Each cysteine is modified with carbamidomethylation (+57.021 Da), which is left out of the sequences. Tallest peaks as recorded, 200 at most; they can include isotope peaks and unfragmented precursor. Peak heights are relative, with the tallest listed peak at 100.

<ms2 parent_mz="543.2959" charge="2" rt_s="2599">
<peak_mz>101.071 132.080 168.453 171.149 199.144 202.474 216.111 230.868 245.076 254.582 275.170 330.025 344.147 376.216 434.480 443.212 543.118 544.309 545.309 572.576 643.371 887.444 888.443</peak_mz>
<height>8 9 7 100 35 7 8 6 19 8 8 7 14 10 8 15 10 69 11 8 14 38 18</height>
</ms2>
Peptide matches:
#1 VVDEVPATAGK, 0.90
PTMs: none
Formula: C47H80N12O17
Theoretical neutral mass: 1084.5764 Da
Cleavages seen: 4 of 10
Order not shown by the fragments: D3-E4, V5-A7, A9-K11
Ion assignments: a2 171.15; y9 887.44; b2 199.14; internal DE 245.08; y9 M+1 888.44; b4 443.21; internal VDE 344.15; y7 643.37; y4 376.22; y3 275.17

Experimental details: The study covers Physcomitrium patens and Arabidopsis thaliana. Digest: trypsin. Measurements were performed with Q Exactive as the instrument.